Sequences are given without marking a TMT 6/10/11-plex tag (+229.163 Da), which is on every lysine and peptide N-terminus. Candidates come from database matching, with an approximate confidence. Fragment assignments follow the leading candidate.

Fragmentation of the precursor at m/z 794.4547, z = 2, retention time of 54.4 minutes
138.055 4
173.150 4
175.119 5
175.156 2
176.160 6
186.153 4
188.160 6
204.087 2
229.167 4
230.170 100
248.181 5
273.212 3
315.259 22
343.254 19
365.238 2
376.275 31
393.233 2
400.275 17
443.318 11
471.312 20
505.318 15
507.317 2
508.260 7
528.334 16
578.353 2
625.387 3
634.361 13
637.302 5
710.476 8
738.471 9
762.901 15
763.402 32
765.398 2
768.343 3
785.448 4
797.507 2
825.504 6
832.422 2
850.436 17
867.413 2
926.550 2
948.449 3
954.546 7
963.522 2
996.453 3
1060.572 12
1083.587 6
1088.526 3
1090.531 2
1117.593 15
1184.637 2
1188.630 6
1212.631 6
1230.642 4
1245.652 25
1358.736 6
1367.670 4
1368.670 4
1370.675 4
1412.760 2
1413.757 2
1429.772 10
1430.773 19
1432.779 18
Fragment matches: [(230.170, "whole tag"), (315.259, "a1+"), (343.254, "b1+"), (376.275, "y1+"), (400.275, "b2+"), (443.318, "a3+"), (471.312, "b3+"), (505.318, "y2+"), (528.334, "b4+"), (625.387, "b5+"), (634.361, "y3+"), (710.476, "a6+"), (738.471, "b6+"), (763.402, "y4+"), (785.448, "prec-H2O++"), (797.507, "a7+"), (825.504, "b7+"), (832.422, "y5-H2O+"), (850.436, "y5+"), (926.550, "a8+"), (954.546, "b8+"), (963.522, "y6+"), (1060.572, "y7+"), (1083.587, "b9+"), (1117.593, "y8+"), (1184.637, "a10+"), (1188.630, "y9+"), (1212.631, "b10+"), (1245.652, "y10+")]
Peptide call: IGAGPLSEEEK - near certain, 99%
PTMs: only the fixed ones | Calculated monoisotopic mass: 1586.8921 Da | Intensity explained: 71% | Bond coverage: 10 of 10 | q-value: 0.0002 | Precursor neutral mass: 1586.895 Da | Stretches of unproven order: none

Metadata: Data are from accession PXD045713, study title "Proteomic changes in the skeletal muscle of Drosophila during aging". Biological source: Drosophila melanogaster. Experimental condition: run type: fraction series; strain: w1118; material: thorax (skeletal muscle), male; mixed conditions: age 1 week and 8 weeks; fraction: 13. Proteins were digested with trypsin. Note that the data were acquired on Orbitrap Fusion with HCD fragmentation.